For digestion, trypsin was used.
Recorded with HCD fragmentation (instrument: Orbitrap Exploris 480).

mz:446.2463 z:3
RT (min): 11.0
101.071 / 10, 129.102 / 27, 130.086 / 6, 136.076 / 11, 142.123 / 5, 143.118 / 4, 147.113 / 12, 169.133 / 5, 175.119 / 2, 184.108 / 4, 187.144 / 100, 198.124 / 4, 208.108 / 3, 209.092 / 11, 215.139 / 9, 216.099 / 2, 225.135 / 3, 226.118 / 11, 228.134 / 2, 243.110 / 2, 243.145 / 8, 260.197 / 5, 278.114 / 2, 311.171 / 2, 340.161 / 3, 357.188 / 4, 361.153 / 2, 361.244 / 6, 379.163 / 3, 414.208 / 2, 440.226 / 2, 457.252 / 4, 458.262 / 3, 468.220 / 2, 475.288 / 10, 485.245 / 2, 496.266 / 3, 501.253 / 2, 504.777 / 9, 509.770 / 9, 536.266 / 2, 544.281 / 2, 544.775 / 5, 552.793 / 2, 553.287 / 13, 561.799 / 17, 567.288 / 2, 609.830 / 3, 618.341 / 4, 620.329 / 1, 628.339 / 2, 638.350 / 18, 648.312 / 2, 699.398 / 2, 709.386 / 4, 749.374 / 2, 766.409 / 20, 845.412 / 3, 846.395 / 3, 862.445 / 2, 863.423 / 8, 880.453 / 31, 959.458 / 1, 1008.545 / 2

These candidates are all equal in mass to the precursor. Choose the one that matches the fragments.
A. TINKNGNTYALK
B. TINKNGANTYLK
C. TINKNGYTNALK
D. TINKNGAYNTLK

Option: D; peptide: TINKNGAYNTLK.

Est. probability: 0.99
Explained peaks:
  147.113 y(1)
  260.197 y(2)
  361.244 y(3)
  475.288 y(4)
  638.350 y(5)
  709.386 y(6)
  766.409 y(7)
  880.453 y(8)
  1008.545 y(9)
  504.777 y(9)²⁺
  561.799 y(10)²⁺
  618.341 y(11)²⁺
  215.139 b(2)
  628.339 b(6)
  862.445 b(8)
  129.102 y(1)-H2O
  130.086 y(1)-NH3
  458.262 y(4)-NH3
  863.423 y(8)-NH3
  496.266 y(9)-NH3²⁺
  552.793 y(10)-H2O²⁺
  553.287 y(10)-NH3²⁺
  609.830 y(11)-NH3²⁺
  311.171 b(3)-H2O
  845.412 b(8)-NH3
  959.458 b(9)-NH3
  187.144 a(2)
  216.099 internal NT
  228.134 internal IN
  243.110 internal NGA
  243.145 internal NK
  278.114 internal YN
  357.188 internal NKN
  361.153 internal YNT-H2O
  379.163 internal YNT
  414.208 internal NKNG
  136.076 immonium Y